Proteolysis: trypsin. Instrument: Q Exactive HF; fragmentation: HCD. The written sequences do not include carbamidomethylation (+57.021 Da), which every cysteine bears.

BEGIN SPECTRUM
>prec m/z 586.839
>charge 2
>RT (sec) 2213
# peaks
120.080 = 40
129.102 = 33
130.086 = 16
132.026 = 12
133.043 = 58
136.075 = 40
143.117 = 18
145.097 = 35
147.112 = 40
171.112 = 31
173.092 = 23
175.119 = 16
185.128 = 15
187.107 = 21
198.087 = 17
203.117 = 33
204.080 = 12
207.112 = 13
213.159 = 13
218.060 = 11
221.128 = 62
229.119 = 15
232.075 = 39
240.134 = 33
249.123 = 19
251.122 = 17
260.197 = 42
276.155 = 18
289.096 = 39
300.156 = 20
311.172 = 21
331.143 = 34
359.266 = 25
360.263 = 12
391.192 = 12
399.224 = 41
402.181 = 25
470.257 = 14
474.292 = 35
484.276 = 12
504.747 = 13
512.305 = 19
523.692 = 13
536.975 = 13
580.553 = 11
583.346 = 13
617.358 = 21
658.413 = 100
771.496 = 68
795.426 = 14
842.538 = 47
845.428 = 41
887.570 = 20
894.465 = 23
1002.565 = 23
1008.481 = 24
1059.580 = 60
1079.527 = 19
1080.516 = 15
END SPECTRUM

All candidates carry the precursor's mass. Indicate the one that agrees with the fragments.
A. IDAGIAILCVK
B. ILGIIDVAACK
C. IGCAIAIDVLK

C fits best. The b and y ions that match come to 5 for A, 2 for B and 12 for C.

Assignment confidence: 99%
Peak labels: 147.112 y1, 260.197 y2, 359.266 y3, 474.292 y4, 658.413 y6, 771.496 y7, 842.538 y8, 1002.565 y9, 1059.580 y10, 171.112 b2, 331.143 b3, 402.181 b4, 129.102 y1-H2O, 130.086 y1-NH3, 143.117 a2, 289.096 int. GCA, 300.156 int. AID, 399.224 int. AIDV, 133.043 imm C(cam)